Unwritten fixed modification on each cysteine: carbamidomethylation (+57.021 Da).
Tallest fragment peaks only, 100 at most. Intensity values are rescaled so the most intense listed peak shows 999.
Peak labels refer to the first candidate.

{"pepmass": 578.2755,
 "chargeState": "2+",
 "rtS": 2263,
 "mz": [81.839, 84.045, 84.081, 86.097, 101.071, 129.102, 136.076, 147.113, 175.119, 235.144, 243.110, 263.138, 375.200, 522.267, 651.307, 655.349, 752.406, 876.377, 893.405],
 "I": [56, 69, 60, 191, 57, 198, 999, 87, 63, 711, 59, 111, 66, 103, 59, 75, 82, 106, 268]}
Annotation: 147.113 y1, 375.200 y3, 522.267 y4, 651.307 y5, 893.405 y7, 263.138 b2, 129.102 y1-18, 876.377 y7-17, 235.144 a2, 243.110 internal NQ, 84.045 imm(E-18), 84.081 imm(K-17), 101.071 imm(Q), 136.076 imm(Y)
Call: YVNQEFNNK
Assignment confidence: 99%
Not ruled out: none found
PTMs: none
Molecular formula: C51H74N14O17
Precursor error: +0.7 ppm
Intensity explained: 86%
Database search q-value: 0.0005
Measured neutral mass: 1154.536 Da
Order not fixed by the main ion series: Y1-V2, N3-Q4

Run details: Proteolysis was carried out with trypsin. Acquired on Q Exactive Plus.